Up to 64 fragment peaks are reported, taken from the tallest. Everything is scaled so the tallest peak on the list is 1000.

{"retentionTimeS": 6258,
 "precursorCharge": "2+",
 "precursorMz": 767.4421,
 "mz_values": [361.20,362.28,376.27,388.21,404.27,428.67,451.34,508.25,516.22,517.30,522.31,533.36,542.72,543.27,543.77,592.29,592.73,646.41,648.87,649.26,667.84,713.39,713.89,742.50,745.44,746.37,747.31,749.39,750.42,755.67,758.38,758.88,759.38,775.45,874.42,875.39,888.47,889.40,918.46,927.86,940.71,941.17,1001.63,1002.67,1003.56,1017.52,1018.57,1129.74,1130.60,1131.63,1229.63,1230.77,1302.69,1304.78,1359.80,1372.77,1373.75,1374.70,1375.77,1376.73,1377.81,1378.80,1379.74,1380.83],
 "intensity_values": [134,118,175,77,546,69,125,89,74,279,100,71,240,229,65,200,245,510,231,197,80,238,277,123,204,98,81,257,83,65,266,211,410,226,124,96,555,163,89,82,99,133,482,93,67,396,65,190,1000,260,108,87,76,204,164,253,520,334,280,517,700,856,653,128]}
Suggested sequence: (+304.21)-VIEELLQTER [0.99]
Molecular formula: C61[13C]7H117N15[15N]2O22; Backbone bonds with an ion: 7 of 9; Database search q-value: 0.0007; Protein: Dynamin-binding protein (DNMBP, Q6XZF7); Residues: 788-797; Precursor neutral mass: 1532.870 Da; Order taken from the database: T8-E9
What each peak is: y9 (1130.60), y7 (888.47), b1 (404.27), b3 or y5 (646.41), b6 (1001.63), y6 (759.38), y8 (1017.52), b2 (517.30), y9 M+1 (1131.63), b4 (775.45), b7 (1129.74), a1 (376.27), b9 (1359.80), y7 M+1 (889.40), b6 M+1 (1002.67), y3-NH3 (388.21), y4-NH3 (516.22), y4 (533.36), y8 M+1 (1018.57)

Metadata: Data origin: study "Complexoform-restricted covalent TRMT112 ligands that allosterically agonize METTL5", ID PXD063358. The sample is from Homo sapiens. Recorded for this sample: strain: Ramos; material: cells; extract: streptavidin enrichment of probe-labelled proteins (protein-directed ABPP); method: TMT multiplex, MS3, Orbitrap; multiplexed conditions: DMSO or competitors FWG-1A, FWG-1B, FWG-2A, FWG-2B (50 µM, 3 h) followed by alkyne probes FWG-3A, FWG-3B, FWG-4A, FWG-4B (10 µM, 1 h); fraction: 06. Digested with trypsin. The spectra were recorded with CID fragmentation. Fragment m/z values are accurate only to about 0.5.